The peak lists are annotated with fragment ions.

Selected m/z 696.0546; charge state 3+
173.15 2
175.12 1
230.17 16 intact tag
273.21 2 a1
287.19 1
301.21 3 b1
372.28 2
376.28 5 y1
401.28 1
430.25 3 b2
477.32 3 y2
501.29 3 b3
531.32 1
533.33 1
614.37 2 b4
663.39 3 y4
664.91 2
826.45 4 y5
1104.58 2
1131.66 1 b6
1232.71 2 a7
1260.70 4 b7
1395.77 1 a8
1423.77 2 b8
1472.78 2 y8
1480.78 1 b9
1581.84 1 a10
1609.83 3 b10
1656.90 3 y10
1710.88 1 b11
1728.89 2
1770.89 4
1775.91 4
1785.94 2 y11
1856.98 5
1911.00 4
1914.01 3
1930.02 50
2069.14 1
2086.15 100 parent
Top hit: (tmt)-AEALC(cam)K(tmt)EYGETK(tmt) [almost certain]
Elemental formula: C83[13C]12H155N18[15N]3O28S | Precursor error: +1.7 ppm | Share of listed intensity explained: 66% | Backbone bonds with an ion: 10 of 11 | From protein: BRO1 domain-containing protein BROX (BROX, Q5VW32) | Residues: 284-295 | Organism: Homo sapiens | Residues whose order the peaks leave open: C5-K6

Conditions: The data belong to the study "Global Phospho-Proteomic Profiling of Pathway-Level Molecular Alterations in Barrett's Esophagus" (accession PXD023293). organism=Homo sapiens. Sample details: material: esophageal biopsy; multiplexed: Barrett's esophagus, paired adjacent normal and non-Barrett's control biopsies. Digestion enzyme: trypsin. The spectra were recorded on Q Exactive HF-X. Multiply charged fragments may be listed at their singly charged m/z, since the data were charge-deconvoluted.